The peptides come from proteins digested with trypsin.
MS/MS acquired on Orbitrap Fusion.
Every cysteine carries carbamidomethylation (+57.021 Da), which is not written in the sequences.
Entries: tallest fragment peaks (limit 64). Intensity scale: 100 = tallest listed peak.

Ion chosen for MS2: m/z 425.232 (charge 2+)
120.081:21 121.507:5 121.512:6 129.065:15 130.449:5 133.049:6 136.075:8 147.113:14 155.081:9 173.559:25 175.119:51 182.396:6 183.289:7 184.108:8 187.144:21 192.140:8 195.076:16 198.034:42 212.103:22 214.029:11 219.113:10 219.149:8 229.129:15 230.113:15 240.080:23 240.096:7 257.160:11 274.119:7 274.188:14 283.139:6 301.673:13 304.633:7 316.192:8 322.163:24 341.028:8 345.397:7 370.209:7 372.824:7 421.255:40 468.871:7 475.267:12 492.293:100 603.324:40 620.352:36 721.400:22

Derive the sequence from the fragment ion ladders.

A neutral mass of 848.449 Da follows from the precursor at m/z 425.232 with charge 2+.

Here is the y series, read from the C-terminus and starting from water plus a proton (19.018):
y1 175.119: +156.101 = R
y2 274.188: +99.069 = V
y3 421.255: +147.067 = F
y4 492.293: +71.038 = A
y5 620.352: +128.059 = Q
y6 721.400: +101.048 = T
Beyond the last y ion, up to the whole peptide (MH+): 128.06 = a gap that could be Q, or A + G

Start at 1.007 (a proton) and follow the b series from the N-terminus:
b 129.065: +128.058 = a gap that could be Q, or A + G
b 230.113: +101.048 = T

That gives [gap 128.058]TQAFVR; these steps do not settle the rest.

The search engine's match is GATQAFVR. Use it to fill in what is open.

Gap 128.058 -> GA (128.059)
The whole peptide comes to 848.450 Da, against 848.449 measured.

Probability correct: 0.99
Matched peaks:
175.119 y(1)
274.188 y(2)
421.255 y(3)
492.293 y(4)
620.352 y(5)
721.400 y(6)
129.065 b(2)
230.113 b(3)
257.160 y(2)-NH3
475.267 y(4)-NH3
603.324 y(5)-NH3
212.103 b(3)-H2O
219.113 AF internal
120.081 F immonium